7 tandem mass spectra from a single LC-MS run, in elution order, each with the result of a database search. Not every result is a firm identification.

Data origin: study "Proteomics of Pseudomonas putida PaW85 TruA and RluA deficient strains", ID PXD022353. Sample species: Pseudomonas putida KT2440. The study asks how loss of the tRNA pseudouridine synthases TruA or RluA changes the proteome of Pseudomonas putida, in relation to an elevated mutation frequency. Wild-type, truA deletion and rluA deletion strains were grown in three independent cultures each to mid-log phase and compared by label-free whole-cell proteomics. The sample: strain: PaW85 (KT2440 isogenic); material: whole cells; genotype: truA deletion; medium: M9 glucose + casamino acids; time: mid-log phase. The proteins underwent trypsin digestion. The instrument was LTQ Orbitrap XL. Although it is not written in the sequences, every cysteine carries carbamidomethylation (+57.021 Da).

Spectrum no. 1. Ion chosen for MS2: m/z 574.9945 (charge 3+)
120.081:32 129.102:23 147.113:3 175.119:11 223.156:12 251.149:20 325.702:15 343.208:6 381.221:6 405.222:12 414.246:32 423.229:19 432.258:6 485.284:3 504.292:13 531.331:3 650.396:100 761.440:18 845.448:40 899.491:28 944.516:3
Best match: FGKVVQADVQPGLHVK via the M+1 peak
Conf.: fairly high, 90%
Monoisotopic mass: 1720.9624 Da; Intensity explained: 84%; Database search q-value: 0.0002; From protein: Protein HflC (hflC, Q88DD6)
Ions assigned:
120.081 32 imm F
129.102 23 y1-H2O
147.113 3 y1
175.119 11 ?
223.156 12 internal LH-CO
251.149 20 internal LH
325.702 15 y6(2+)
343.208 6 ?
381.221 6 y7-NH3(2+)
405.222 12 internal PGLH
414.246 32 b4-H2O
423.229 19 b8(2+)
432.258 6 b4
485.284 3 ?
504.292 13 internal PGLHV
531.331 3 b5
650.396 100 y6
761.440 18 ?
845.448 40 b8
899.491 28 ?
944.516 3 b9

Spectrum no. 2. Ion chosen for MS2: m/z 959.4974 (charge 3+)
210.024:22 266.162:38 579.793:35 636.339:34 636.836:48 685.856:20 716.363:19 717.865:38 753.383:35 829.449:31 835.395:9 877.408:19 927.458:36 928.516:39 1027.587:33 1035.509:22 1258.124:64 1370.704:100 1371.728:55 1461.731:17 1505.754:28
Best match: RHPHVFPTGELYAPVDTPSLSEAQVK via the M+1 peak
Conf.: low, 60%
Also possible: another sequence or form (low, 40%)
Ions assigned:
210.024 22 ?
266.162 38 ?
579.793 35 b10(2+)
636.339 34 b11(2+)
636.836 48 b11(2+) M+1
685.856 20 y13(2+)
716.363 19 ?
717.865 38 b12(2+)
753.383 35 b13(2+)
829.449 31 ?
835.395 9 ?
877.408 19 ?
927.458 36 ?
928.516 39 ?
1027.587 33 ?
1035.509 22 ?
1258.124 64 ?
1370.704 100 y13
1371.728 55 ?
1461.731 17 ?
1505.754 28 b13

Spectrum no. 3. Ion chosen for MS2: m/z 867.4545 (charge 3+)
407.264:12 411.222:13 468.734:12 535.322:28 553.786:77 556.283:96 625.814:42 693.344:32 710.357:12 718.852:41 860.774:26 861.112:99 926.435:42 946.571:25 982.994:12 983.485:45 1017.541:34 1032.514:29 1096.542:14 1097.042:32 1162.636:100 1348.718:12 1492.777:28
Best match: NLRGDHKDGLGSWSEAQLVQFLK via the M+2 peak
Conf.: high, 99%
Monoisotopic mass: 2597.3350 Da; Intensity explained: 88%; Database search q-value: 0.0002; From protein: Gluconate 2-dehydrogenase cytochrome c subunit (PP_3382, Q88HH6)
Ions assigned:
407.264 12 y3
411.222 13 b7(2+)
468.734 12 b8(2+)
535.322 28 y4
553.786 77 b10(2+)
556.283 96 b5
625.814 42 b12(2+)
693.344 32 b6
710.357 12 ?
718.852 41 b13(2+)
860.774 26 prec-H2O(3+)
861.112 99 prec-NH3(3+)
926.435 42 b17(2+)
946.571 25 y8
982.994 12 ?
983.485 45 ?
1017.541 34 ?
1032.514 29 b19(2+)
1096.542 14 b20(2+)
1097.042 32 b20(2+) M+1
1162.636 100 y10
1348.718 12 y11
1492.777 28 y13

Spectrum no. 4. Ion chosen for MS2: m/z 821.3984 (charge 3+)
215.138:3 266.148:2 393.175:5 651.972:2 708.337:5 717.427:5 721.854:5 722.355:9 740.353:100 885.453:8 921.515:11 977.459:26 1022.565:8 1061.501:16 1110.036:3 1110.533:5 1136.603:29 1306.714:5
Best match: ELPPAPQGNDLGCGRELFGFMR via the M+1 peak
Conf.: low, 60%
Also possible: another sequence or form (low, 40%)
Ions assigned:
215.138 3 a2
266.148 2 internal PPA
393.175 5 ?
651.972 2 ?
708.337 5 ?
717.427 5 ?
721.854 5 y12(2+)
722.355 9 y12(2+) M+1
740.353 100 y20(3+)
885.453 8 ?
921.515 11 ?
977.459 26 y17(2+)
1022.565 8 ?
1061.501 16 y19(2+)
1110.036 3 y20(2+)
1110.533 5 y20(2+) M+1
1136.603 29 ?
1306.714 5 ?

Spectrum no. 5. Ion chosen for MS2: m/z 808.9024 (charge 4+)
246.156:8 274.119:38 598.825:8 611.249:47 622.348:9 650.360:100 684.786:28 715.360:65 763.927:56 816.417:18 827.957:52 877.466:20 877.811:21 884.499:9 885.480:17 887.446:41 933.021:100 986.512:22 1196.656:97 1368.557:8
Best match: SWVEHAN[Deamidated]GHSDFPLQNLPLGIFSRPGEAR
Conf.: medium, 75%
Also possible: another sequence or form (very low, 25%)
Ions assigned:
246.156 8 y2
274.119 38 b2
598.825 8 ?
611.249 47 b11(2+)
622.348 9 y17(3+)
650.360 100 y12(2+)
684.786 28 b12(2+)
715.360 65 ?
763.927 56 y14(2+)
816.417 18 ?
827.957 52 y15(2+)
877.466 20 ?
877.811 21 ?
884.499 9 y16(2+)
885.480 17 ?
887.446 41 ?
933.021 100 y17(2+)
986.512 22 ?
1196.656 97 ?
1368.557 8 b12

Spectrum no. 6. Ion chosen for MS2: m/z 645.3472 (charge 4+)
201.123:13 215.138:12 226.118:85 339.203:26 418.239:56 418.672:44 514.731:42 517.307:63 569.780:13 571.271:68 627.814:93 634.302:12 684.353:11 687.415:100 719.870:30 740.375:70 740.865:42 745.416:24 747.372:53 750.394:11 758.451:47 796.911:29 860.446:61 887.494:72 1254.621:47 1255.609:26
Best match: HRYEVN[Deamidated]NNLLPQLVEAGLVVSGR
Conf.: very low, 30%
Also possible: HRYEVNNN[Deamidated]LLPQLVEAGLVVSGR (very low, 30%); HRYEVNN[Deamidated]NLLPQLVEAGLVVSGR (very low, 25%); another sequence or form (very low, 15%)
Same sequence; the site is what is uncertain.
From protein: CTP synthase (pyrG, Q88MG1)
Ions assigned under the best match:
201.123 13 ?
215.138 12 ?
226.118 85 internal PQ
339.203 26 internal LPQ
418.239 56 y4
418.672 44 ?
514.731 42 b8(2+)
517.307 63 y5
569.780 13 ?
571.271 68 b9(2+)
627.814 93 b10(2+)
634.302 12 ?
684.353 11 ?
687.415 100 y7
719.870 30 ?
740.375 70 b12(2+)
740.865 42 ?
745.416 24 ?
747.372 53 ?
750.394 11 ?
758.451 47 y8
796.911 29 b13(2+)
860.446 61 ?
887.494 72 y9
1254.621 47 b10
1255.609 26 ?

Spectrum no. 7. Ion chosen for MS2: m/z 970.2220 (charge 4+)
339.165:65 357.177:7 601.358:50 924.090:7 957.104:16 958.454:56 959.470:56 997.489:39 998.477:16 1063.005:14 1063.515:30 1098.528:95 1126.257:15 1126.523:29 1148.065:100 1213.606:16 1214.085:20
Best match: DLAFKDGVIPAAQIHQCEMAVMADNFACVAPTASLI via the M+3 peak
Conf.: low, 55%
Also possible: another sequence or form (low, 45%)
Ions assigned:
339.165 65 ?
357.177 7 internal PTAS
601.358 50 y6
924.090 7 ?
957.104 16 ?
958.454 56 b26(3+)
959.470 56 ?
997.489 39 b18(2+)
998.477 16 ?
1063.005 14 b19(2+)
1063.515 30 b19(2+) M+1
1098.528 95 b20(2+)
1126.257 15 ?
1126.523 29 ?
1148.065 100 b21(2+)
1213.606 16 b22(2+)
1214.085 20 ?